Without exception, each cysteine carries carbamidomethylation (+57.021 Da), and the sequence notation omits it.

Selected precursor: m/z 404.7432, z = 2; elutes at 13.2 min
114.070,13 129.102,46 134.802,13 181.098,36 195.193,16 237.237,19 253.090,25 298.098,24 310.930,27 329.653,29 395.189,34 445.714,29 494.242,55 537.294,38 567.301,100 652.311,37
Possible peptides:
  KIPAHSR, tentative, 60%
Fragment matches:
mz,ion
567.30,y5

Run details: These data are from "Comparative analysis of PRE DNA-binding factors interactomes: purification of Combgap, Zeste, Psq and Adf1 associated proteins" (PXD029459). The sample was taken from Drosophila melanogaster. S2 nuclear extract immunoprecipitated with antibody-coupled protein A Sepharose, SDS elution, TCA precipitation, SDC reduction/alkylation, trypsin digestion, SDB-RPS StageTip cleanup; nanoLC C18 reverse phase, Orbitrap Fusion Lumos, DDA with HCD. Experimental condition: strain: S2 cells; material: nuclear extract; extract: immunoprecipitation eluate. The proteins were cleaved with trypsin. The data come from Orbitrap Fusion Lumos.